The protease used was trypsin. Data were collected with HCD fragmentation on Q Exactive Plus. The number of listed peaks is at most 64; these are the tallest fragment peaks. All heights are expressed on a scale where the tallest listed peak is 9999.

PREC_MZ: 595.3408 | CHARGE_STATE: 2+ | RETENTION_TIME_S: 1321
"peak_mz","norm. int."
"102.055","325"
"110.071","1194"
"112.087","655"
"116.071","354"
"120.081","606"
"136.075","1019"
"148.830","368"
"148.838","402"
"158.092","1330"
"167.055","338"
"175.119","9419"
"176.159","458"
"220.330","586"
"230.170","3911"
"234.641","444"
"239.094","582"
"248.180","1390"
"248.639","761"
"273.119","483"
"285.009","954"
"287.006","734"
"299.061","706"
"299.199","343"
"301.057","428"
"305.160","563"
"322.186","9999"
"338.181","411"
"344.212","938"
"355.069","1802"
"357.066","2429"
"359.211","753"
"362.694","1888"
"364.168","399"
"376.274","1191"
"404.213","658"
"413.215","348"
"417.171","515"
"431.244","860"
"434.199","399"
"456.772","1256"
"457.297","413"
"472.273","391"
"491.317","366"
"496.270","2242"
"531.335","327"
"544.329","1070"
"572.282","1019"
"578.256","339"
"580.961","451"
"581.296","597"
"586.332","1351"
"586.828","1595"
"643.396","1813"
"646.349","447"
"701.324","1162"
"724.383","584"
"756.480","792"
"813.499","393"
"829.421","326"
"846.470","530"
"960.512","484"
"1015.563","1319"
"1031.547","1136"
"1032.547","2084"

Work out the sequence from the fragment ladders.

A neutral mass of 1188.667 Da follows from the precursor at m/z 595.3408 with charge 2+.

y series, C-terminal end first, starting from the mass of water plus a proton (19.018):
y1 175.119: +156.101 = R
y? 434.199: +259.080 = tentatively C(+57.02) + V, or M + Q, order unknown
y? 646.349: +212.150 = tentatively L/I + V, order unknown
y? 846.470: +200.121 = tentatively L/I + S, or T + V, order unknown
MH+ minus the last y ion: 343.20 = N with the terminal +229.16

b ladder, read from the N-terminal end, beginning with a proton (1.007):
b1 344.212: +343.205 = N with the terminal +229.16
b2 431.244: +87.032 = S
b3 544.329: +113.085 = L/I
b4 643.396: +99.067 = V
b5 756.480: +113.084 = L/I
b6 813.499: +57.019 = G
b8 1015.563: +202.064 = tentatively A + M, or D + S, order unknown
From: last b ion; to: whole peptide (MH+ - H2O); difference: 156.10 = R

From these steps alone: (tmt)-NSLVLG<gap 202.064>R. L stands for leucine or isoleucine, which have the same mass.

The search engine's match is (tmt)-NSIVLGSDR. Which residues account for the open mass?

202.064 = SD (calculated 202.059)
The peptide's calculated mass is 1188.667 Da.

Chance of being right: 0.99
Peak annotations: 175.119: y1+, 434.199: y4+, 646.349: y6+, 846.470: y8+, 344.212: b1+, 431.244: b2+, 544.329: b3+, 643.396: b4+, 756.480: b5+, 813.499: b6+, 1015.563: b8+, 158.092: y1-NH3+, 273.119: y2-NH3+, 417.171: y4-NH3+, 586.332: precursor-H2O++, 586.828: precursor-NH3++, 112.087: immonium R-NH3, 230.170: tag ion